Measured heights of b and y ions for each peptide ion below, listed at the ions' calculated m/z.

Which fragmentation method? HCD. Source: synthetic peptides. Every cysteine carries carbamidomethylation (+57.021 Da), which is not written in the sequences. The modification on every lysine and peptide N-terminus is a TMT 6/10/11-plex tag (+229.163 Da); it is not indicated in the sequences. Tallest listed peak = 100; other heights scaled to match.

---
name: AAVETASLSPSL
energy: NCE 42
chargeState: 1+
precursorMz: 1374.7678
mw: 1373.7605
MZ: [132.102, 219.134, 301.207, 316.187, 372.244, 471.313, 600.355, 701.403, 772.440, 859.472]
i: [1, 4, 64, 5, 100, 50, 60, 38, 22, 14]
ion: ["y(1)", "y(2)", "b(1)", "y(3)", "b(2)", "b(3)", "b(4)", "b(5)", "b(6)", "b(7)"]

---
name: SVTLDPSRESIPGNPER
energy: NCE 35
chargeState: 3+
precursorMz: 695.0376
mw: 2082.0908
MZ: [175.119, 317.202, 335.169, 401.214, 416.271, 517.318, 630.402, 651.349, 669.331, 669.842, 707.891, 745.429, 782.416, 784.928, 841.949, 869.448, 954.997, 998.490]
i: [10, 3, 1, 2, 4, 4, 3, 2, 11, 100, 2, 53, 2, 1, 4, 3, 2, 3]
ion: ["y(1)", "b(1)", "y(6)^2+", "y(3)", "b(2)", "b(3)", "b(4)", "b(10)^2+", "y(6)", "y(12)^2+", "b(11)^2+", "b(5)", "y(7)", "b(13)^2+", "b(14)^2+", "y(8)", "b(16)^2+", "y(9)"]

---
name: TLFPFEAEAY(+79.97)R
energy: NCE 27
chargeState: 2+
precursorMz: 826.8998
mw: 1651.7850
MZ: [175.119, 331.218, 418.149, 444.302, 489.186, 531.718, 591.370, 618.228, 689.265, 835.492, 964.534, 1035.571, 1062.429, 1164.614, 1209.498, 1235.651, 1322.582, 1478.681]
i: [23, 38, 4, 65, 27, 3, 100, 6, 35, 9, 22, 8, 75, 17, 30, 6, 15, 9]
ion: ["y(1)", "b(1)", "y(2)", "b(2)", "y(3)", "y(8)^2+", "b(3)", "y(4)", "y(5)", "b(5)", "b(6)", "b(7)", "y(8)", "b(8)", "y(9)", "b(9)", "y(10)", "b(10)"]

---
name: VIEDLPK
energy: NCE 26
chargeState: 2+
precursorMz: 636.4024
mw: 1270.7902
MZ: [329.239, 376.276, 442.323, 473.328, 571.365, 586.413, 686.392, 701.440, 799.476, 830.482, 896.529, 943.566]
i: [51, 16, 21, 64, 19, 79, 100, 18, 37, 21, 2, 43]
ion: ["b(1)", "y(1)", "b(2)", "y(2)", "b(3)", "y(3)", "b(4)", "y(4)", "b(5)", "y(5)", "b(6)", "y(6)"]